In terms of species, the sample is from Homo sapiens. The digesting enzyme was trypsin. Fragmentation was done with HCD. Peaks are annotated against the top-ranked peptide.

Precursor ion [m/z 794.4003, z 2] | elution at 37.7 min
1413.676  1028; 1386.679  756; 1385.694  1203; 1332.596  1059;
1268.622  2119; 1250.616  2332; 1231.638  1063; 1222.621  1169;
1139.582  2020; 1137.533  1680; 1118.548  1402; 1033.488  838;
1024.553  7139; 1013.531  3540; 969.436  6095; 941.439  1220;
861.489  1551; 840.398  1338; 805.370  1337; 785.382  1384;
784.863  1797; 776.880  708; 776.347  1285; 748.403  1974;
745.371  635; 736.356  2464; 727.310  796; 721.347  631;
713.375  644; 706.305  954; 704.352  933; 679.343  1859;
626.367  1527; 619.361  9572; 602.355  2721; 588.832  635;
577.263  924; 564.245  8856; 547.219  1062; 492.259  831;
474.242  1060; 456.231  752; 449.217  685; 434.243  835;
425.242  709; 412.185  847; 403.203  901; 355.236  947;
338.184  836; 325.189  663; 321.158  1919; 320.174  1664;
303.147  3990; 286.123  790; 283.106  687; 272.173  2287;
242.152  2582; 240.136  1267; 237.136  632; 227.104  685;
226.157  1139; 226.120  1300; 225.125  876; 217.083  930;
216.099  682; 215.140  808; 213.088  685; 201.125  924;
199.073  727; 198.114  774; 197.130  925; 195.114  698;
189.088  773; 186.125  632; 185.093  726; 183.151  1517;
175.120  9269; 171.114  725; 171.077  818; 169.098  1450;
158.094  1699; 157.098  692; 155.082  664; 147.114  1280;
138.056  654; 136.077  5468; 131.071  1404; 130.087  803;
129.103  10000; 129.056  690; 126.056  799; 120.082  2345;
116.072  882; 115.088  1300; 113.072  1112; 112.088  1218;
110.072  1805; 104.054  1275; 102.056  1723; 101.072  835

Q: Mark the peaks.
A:
m/z 175.120: y1 +R
m/z 338.184: y2 +Y
m/z 619.361: y5 +PAL
m/z 748.403: y6 +E
m/z 861.489: y7 +I
m/z 1024.553: y8 +Y
m/z 1139.582: y9 +D
m/z 1268.622: y10 +E
m/z 320.174: b2 +YR
m/z 449.217: b3 +E
m/z 564.245: b4 +D
m/z 727.310: b5 +Y
m/z 840.398: b6 +I
m/z 969.436: b7 +E
m/z 1137.533: b9 +PA
m/z 1250.616: b10 +L
m/z 1413.676: b11 +Y
m/z 158.094: y1-NH3
m/z 321.158: y2-NH3
m/z 434.243: y3-NH3
m/z 704.352: y11-NH3++
m/z 303.147: b2-NH3
m/z 547.219: b4-NH3
m/z 412.185: b6-NH3++
m/z 941.439: a7
m/z 1222.621: a10
m/z 169.098: internal PA
m/z 227.104: internal EP
m/z 102.056: immonium E
m/z 112.088: immonium R-NH3
m/z 136.077: immonium Y

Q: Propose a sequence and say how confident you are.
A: {"YREDYIEPALYR": 0.99}

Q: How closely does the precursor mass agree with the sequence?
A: Calc. m/z 794.3937, error +8.3 ppm.